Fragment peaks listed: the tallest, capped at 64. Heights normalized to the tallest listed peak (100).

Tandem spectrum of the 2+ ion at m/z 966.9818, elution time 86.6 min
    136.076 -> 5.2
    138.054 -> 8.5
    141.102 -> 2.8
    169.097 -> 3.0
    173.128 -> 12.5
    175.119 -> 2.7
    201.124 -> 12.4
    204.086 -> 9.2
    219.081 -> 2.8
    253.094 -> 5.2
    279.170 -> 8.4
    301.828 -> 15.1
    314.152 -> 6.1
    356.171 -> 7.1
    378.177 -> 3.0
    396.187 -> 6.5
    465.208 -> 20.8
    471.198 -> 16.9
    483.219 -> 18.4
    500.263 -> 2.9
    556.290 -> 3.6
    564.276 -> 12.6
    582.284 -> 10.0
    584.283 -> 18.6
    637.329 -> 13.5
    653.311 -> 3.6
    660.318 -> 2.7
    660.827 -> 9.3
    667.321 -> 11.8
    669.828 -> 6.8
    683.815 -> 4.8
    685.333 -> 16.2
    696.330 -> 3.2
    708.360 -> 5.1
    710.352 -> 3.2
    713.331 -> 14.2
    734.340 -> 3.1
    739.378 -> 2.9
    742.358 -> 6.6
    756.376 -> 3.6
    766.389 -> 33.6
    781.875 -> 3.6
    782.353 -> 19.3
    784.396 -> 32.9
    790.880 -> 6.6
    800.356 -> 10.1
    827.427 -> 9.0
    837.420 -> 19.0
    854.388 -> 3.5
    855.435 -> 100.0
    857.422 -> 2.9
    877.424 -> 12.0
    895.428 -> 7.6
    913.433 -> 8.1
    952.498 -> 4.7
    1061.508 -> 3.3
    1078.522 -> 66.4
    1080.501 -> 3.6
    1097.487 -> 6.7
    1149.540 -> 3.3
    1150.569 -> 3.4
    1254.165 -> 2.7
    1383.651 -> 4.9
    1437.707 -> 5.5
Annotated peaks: y(2) +LF (279.170), y(10) (1078.522), b(3) +FAH (356.171), b(4) +D (471.198), b(5) +I (584.283), b(6) +T (685.333), b(7) +V (784.396), b(8) +A (855.435), b(9) +P (952.498), y(10)-17 (1061.508), b(6)-18 (667.321), b(7)-18 (766.389), b(8)-18 (837.420), b(13)-18^2+ (660.318), b(14)-17^2+ (710.352), a(5) (556.290), int AP-28 (141.102), int AP (169.097), int TV-28 (173.128), int TV (201.124), int MS (219.081), int HD (253.094), int PPSN (396.187), int PPSNS (483.219), int PPSNSV (582.284)
Top candidate: FAHDITVAPPSNSVMSLF
Confidence: 90%
Modifications: none | Elemental formula: C88H133N21O26S | Monoisotopic mass: 1931.9451 Da | Share of listed intensity explained: 61% | Protein: L-xylulose reductase (SMACR_02649, A0A8S9A606) | Measured neutral mass: 1931.949 Da | Order not shown by the fragments: F1-H3, P10-S16, L17-F18

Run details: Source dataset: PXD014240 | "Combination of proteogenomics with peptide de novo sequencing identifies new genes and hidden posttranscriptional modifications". Sample source (organism): Sordaria macrospora. Sample conditions: strain: R19027 (wild type); genotype: wild type; genome: PRJNA391581; material: mycelium; time: 7 days; medium: BMM liquid medium; method: trypsin digestion, pH 8. Proteins were cut into peptides with trypsin.